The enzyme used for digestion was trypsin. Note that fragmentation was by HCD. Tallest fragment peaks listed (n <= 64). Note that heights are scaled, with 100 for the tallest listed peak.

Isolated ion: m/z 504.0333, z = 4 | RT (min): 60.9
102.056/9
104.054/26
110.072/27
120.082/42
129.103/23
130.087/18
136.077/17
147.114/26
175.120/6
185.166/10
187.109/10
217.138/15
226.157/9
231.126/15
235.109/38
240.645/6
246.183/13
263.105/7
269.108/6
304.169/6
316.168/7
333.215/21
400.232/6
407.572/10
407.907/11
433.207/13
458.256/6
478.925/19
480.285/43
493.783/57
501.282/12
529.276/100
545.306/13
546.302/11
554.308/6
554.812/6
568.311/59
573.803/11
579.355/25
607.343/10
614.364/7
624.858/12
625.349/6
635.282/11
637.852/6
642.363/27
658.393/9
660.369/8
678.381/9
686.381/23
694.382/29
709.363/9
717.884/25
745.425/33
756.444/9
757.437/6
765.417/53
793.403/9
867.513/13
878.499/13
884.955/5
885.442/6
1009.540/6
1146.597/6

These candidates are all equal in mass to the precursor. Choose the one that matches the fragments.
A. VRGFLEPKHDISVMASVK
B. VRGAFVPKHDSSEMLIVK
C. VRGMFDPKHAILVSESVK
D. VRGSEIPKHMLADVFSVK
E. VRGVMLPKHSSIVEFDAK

Candidate D: VRGSEIPKHMLADVFSVK.

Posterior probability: 0.99
Explained peaks:
  102.06 Imm-E
  104.05 Imm-M
  110.07 Imm-H
  120.08 Imm-F
  129.10 y(1)-18
  130.09 y(1)-17
  147.11 y(1)
  187.11 SV internal
  226.16 PK internal
  235.11 FS internal
  240.65 y(4)(2+)
  246.18 y(2)
  269.11 HM internal
  333.22 y(3)
  400.23 b(4)
  478.93 b(13)(3+)
  480.29 y(4)
  493.78 b(9)-18(2+)
  501.28 a(5)
  529.28 b(5)
  568.31 b(10)(2+)
  573.80 y(10)(2+)
  579.36 y(5)
  607.34 PKHML internal
  614.36 a(6)
  624.86 b(11)(2+)
  637.85 y(11)(2+)
  642.36 b(6)
  660.37 b(12)(2+)
  678.38 PKHMLA internal
  686.38 y(12)(2+)
  694.38 y(6)
  709.36 b(13)-17(2+)
  717.88 b(13)(2+)
  765.42 y(7)
  867.51 b(8)
  878.50 y(8)
  1009.54 y(9)
  1146.60 y(10)